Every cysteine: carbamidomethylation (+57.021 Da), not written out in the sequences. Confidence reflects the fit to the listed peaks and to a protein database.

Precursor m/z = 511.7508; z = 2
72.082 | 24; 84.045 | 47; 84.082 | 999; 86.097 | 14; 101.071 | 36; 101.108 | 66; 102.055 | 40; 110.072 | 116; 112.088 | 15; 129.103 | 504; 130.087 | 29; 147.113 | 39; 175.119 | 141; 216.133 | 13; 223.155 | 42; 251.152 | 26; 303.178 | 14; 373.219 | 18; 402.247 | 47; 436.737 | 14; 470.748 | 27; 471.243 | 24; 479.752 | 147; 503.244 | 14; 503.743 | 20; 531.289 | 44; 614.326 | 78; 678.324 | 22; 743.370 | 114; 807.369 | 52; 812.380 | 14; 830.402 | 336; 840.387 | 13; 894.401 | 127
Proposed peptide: KSEM(+15.99)EVQR
Posterior probability: 99%
Monoisotopic mass: 1021.4862 Da
Explained intensity: 72%
Bonds covered: 7 of 7
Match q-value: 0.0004
Neutral mass: 1021.487 Da
Residues whose order the peaks leave open: none
Fragment annotation: 72.082 Imm-V; 84.045 Imm-E-H2O; 84.082 Imm-K-NH3; 101.071 Imm-Q; 101.108 a1; 102.055 Imm-E; 112.088 Imm-R-NH3; 175.119 y1; 216.133 b2; 303.178 y2; 402.247 y3; 479.752 prec-CH4SO^2+; 531.289 y4; 614.326 y5-CH4SO; 678.324 y5; 743.370 y6-CH4SO; 807.369 y6; 830.402 y7-CH4SO; 894.401 y7

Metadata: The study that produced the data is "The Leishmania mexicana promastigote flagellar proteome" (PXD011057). The sample material stems from Leishmania mexicana MHOM/GT/2001/U1103. Sample conditions: run type: fraction series; time: promastigote stage; material: deflagellated cell bodies; extract: detergent-soluble (1% octylglucoside supernatant); fraction: gel slice 3. Proteins were proteolysed with trypsin. Run on Q Exactive.